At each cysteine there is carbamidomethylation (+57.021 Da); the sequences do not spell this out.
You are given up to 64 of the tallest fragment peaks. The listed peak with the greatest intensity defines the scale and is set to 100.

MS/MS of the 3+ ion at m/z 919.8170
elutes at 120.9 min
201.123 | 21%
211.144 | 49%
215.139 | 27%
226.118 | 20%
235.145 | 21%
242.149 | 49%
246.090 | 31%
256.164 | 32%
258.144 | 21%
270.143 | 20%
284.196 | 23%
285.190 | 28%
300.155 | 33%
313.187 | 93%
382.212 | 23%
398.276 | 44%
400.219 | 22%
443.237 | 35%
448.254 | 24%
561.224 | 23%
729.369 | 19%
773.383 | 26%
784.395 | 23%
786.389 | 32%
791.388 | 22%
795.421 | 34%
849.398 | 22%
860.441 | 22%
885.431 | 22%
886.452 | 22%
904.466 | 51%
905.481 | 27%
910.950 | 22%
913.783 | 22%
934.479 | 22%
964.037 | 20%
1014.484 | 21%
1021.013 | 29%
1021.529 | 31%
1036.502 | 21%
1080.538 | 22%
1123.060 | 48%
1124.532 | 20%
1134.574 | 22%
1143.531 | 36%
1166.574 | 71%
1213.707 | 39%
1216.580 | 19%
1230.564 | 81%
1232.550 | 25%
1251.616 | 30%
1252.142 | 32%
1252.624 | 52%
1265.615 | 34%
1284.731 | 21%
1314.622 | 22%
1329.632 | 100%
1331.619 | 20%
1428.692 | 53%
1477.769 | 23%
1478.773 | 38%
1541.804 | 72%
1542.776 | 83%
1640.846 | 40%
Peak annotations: 784.395 y(7), 885.431 y(8), 1014.484 y(9), 1143.531 y(10), 1230.564 y(11), 1329.632 y(12), 1428.692 y(13), 1541.804 y(14), 1640.846 y(15), 1021.013 y(19)²⁺, 1123.060 y(21)²⁺, 1166.574 y(22)²⁺, 1251.616 y(24)²⁺, 256.164 b(3), 313.187 b(4), 201.123 y(2)-NH3, 904.466 y(17)-NH3²⁺, 285.190 a(4), 242.149 int(AIG), 258.144 int(GLS), 284.196 int(IGL), 300.155 int(DAL)
Possible peptides:
- AAIGLSGFTDALVLVVSEETGKM[Oxidation]SFAK | 0.99
PTMs: oxidation on M23; Formula: C123H201N29O40S; Precursor error: -0.5 ppm; Intensity explained: 45%; Bond coverage: 14 of 26; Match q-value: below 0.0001; Source protein: Diadenylate cyclase (dacB, A0ABM5LXJ3); Residues: 168-194; Observed mass: 2756.429 Da; Order taken from the database: A1-I3, G7-F8, T9-L12, G21-K27

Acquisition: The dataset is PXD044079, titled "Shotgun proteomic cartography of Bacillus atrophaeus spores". Sample origin: Bacillus atrophaeus ATCC 9372. Protease: trypsin. Spectra from Q Exactive HF.